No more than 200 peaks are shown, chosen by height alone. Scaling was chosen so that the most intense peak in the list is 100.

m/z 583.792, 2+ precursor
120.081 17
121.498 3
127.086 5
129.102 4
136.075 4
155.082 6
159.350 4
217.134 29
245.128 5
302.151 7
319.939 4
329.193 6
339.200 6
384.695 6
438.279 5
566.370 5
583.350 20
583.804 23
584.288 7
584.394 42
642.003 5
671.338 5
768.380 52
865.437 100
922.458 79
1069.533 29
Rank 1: PFGPPGGPMPGR
Reliability: 0.99
Modifications: none
Formula: C53H79N15O13S
Monoisotopic mass: 1165.5702 Da
Intensity explained: 72%
Backbone bonds with an ion: 6 of 11
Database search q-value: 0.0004
Neutral mass: 1165.569 Da
Peak assignments: 329.193 y3; 671.338 y7; 768.380 y8; 384.695 y8(2+); 865.437 y9; 922.458 y10; 1069.533 y11; 245.128 b2; 302.151 b3; 217.134 a2; 127.086 int GP-CO; 155.082 int GP; 120.081 imm. F

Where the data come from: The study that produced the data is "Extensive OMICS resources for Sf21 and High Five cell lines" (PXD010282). The study covers Spodoptera frugiperda and Trichoplusia ni. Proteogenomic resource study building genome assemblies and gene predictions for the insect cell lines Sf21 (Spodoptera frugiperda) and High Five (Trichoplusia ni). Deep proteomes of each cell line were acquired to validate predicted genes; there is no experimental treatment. The sample: strain: High Five; material: cells; extract: tryptic peptides, high pH reversed-phase prefractionated; method: MaxQuant Andromeda peak list, HCD FTMS. Cleaved with trypsin. Multiply charged fragments may be listed at their singly charged m/z, since the data were charge-deconvoluted.